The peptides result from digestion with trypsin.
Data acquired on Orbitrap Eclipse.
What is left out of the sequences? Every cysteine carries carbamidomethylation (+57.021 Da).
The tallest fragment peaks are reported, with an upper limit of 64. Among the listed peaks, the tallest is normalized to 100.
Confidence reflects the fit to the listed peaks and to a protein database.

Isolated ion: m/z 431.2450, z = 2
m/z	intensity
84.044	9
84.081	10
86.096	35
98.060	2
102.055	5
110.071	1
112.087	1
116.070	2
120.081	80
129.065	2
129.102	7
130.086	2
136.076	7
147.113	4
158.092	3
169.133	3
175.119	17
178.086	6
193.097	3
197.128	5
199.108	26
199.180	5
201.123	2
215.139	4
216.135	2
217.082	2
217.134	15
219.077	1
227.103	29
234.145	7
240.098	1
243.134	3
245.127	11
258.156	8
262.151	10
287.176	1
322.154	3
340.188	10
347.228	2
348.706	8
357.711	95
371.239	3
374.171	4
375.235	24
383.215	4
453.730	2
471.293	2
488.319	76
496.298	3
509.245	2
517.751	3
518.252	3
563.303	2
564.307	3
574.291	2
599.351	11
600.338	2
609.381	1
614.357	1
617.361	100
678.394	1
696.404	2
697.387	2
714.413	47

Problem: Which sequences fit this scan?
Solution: FPELLSR - 0.99

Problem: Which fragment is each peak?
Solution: y1 = 175.119, y2 = 262.151, y3 = 375.235, y4 = 488.319, y5 = 617.361, y6 = 714.413, y6^2 = 357.711, b2 = 245.127, b3 = 374.171, b5 = 600.338, y1-NH3 = 158.092, y4-NH3 = 471.293, y5-H2O = 599.351, y6-H2O = 696.404, y6-NH3 = 697.387, y6-H2O^2 = 348.706, a2 = 217.134, int. PE-CO = 199.108, int. LS = 201.123, int. EL-CO = 215.139, int. PE = 227.103, int. EL = 243.134, int. PEL = 340.188, imm(E-H2O) = 84.044, imm(L/I) = 86.096, imm(E) = 102.055, imm(R-NH3) = 112.087, imm(F) = 120.081

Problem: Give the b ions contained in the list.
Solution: b2, b3 and b5.

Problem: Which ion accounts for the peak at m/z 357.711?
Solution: The signal at m/z 357.711 corresponds to y6^2, namely the last 6 residues (PELLSR), charge 2+.